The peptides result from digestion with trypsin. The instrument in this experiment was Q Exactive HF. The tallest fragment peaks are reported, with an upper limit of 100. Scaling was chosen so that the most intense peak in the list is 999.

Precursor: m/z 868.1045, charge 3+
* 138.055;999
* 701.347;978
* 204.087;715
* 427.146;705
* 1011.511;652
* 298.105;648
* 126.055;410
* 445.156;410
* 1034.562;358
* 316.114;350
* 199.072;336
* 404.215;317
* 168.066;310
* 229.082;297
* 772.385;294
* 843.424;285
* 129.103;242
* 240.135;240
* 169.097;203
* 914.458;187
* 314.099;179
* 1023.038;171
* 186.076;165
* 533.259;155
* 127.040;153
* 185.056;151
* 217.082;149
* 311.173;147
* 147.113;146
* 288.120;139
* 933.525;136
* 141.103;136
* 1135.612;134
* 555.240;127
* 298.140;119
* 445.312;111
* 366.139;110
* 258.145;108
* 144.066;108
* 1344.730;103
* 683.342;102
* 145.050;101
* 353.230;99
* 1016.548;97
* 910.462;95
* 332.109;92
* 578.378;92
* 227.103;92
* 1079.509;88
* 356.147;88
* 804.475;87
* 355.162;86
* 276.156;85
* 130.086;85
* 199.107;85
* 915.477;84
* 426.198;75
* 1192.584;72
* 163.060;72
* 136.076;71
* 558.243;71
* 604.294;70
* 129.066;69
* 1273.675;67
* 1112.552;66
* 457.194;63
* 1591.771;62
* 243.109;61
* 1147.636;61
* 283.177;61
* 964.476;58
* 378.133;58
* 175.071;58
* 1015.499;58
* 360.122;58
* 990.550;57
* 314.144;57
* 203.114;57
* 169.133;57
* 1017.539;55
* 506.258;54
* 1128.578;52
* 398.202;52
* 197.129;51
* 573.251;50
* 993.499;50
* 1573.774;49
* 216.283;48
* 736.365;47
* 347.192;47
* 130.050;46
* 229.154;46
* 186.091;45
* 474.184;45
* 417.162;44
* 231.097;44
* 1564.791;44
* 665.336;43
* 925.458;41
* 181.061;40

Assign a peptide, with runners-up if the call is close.
[Acetyl]-ADSELPVRPKPEETPAAAPAEGAEK (prob. 99%)

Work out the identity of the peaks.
{"701.347": "y7", "427.146": "b4-H2O", "1011.511": "y11", "298.105": "b3-H2O", "445.156": "b4", "316.114": "b3", "199.072": "int SE-H2O", "404.215": "y4", "229.082": "b2", "772.385": "y8", "843.424": "y9", "129.103": "y1-H2O", "240.135": "int PAA", "169.097": "int PA", "914.458": "y10", "314.099": "int DSE-H2O", "1023.038": "y20 2+", "533.259": "y5", "217.082": "int SE", "311.173": "int PAAA", "147.113": "y1", "288.120": "a3", "141.103": "int PA-CO", "1135.612": "b10", "555.240": "int PAEGAE", "298.140": "int PAE", "258.145": "y2-H2O", "683.342": "y7-H2O", "353.230": "int PVR", "910.462": "b8", "332.109": "int DSE", "578.378": "int PVRPK", "227.103": "int PE", "356.147": "int PEE", "355.162": "int PAEG", "276.156": "y2", "130.086": "y1-NH3", "199.107": "int TP", "426.198": "int PAEGA", "558.243": "b5", "604.294": "y6", "129.066": "int GA", "1112.552": "y12", "457.194": "int PEET", "169.133": "int PV-CO", "506.258": "y11 2+", "197.129": "int PV", "993.499": "y11-H2O", "1573.774": "b14-H2O", "347.192": "y3", "417.162": "a4", "231.097": "int ET"}

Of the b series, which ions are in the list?
b2, b3, b4, b5, b8 and b10.

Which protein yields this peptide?
Aspartate--tRNA ligase, cytoplasmic (Aud_000384, A0A8E0UVS8, Aspergillus udagawae), residues 2 to 26 (shared; other genes: 2).

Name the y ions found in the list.
y1, y2, y3, y4, y5, y6, y7, y8, y9, y10, y11, y12 and y20.

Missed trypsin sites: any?
The peptide contains none.